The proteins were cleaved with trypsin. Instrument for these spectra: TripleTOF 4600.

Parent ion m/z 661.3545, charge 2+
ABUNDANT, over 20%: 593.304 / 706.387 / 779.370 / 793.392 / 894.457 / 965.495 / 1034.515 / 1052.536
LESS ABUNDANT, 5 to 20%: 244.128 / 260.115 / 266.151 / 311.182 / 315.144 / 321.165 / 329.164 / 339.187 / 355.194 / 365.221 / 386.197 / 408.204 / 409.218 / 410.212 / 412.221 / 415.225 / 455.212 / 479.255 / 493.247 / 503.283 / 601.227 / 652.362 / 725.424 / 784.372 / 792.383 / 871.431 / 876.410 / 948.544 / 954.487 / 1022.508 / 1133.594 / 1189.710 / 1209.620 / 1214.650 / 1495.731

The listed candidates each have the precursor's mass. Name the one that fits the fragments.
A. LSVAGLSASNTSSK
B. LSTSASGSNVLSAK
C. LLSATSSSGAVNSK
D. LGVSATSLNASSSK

Option D, LGVSATSLNASSSK. Matched fragment ions of the b and y series: 2 for A, 0 for B, 0 for C and 7 for D.

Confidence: near certain
Peak annotations: 244.128 internal-GVS, 408.204 y4, 479.255 y5, 652.362 prec-H2O^2, 706.387 y7, 793.392 y8, 894.457 y9, 965.495 y10, 1034.515 y11-H2O, 1052.536 y11, 1133.594 y12-H2O